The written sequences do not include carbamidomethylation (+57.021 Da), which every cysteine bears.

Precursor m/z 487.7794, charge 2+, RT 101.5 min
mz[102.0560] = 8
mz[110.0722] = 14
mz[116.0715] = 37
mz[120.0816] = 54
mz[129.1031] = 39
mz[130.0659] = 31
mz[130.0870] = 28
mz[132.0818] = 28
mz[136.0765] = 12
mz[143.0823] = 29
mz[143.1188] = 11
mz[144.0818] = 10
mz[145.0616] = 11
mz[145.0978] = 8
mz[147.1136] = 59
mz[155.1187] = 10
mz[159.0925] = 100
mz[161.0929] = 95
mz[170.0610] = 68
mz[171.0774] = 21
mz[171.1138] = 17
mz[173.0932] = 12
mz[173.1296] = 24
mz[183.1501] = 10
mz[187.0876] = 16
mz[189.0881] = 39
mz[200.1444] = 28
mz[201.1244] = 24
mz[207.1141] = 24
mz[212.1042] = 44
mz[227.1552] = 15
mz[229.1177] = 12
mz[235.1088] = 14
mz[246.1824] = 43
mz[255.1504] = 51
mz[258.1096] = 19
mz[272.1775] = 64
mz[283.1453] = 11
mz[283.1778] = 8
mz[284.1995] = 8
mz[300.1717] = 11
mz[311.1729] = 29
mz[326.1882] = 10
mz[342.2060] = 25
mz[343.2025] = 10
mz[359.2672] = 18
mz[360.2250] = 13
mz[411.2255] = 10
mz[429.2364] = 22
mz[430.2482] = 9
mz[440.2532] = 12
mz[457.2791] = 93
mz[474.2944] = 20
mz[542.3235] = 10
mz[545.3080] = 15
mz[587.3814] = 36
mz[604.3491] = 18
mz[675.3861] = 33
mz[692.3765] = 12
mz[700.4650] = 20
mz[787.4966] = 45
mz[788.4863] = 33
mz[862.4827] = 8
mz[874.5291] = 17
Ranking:
#1 WLAFPNVK (very strong)
PTMs: none | Elemental formula: C49H71N11O10 | Error: +5.9 ppm | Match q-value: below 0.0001 | Source protein: S-adenosylmethionine-homocysteine S-methyltransferase (SAM4, A0A1D8PEB0) | Neutral mass: 973.544 Da | Residues the ladder does not order: W1-L2
Fragment assignments: 120.0816 (imm(F)), 129.1031 (y1-H2O), 130.0870 (y1-NH3), 147.1136 (y1), 159.0925 (imm(W)), 246.1824 (y2), 272.1775 (a2), 300.1717 (b2), 311.1729 (int. PNV), 343.2025 (y3-NH3), 360.2250 (y3), 440.2532 (y4-NH3), 457.2791 (y4), 604.3491 (y5), 675.3861 (y6)

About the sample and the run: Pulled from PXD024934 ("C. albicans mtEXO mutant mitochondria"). The sample was sourced from Candida albicans. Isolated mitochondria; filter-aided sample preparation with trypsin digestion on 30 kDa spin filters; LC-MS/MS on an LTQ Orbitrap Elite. Recorded for this sample: material: isolated mitochondria; extract: FASP trypsin digest. Digested with trypsin. Peptides were fragmented with HCD and the spectra were recorded on LTQ Orbitrap Elite.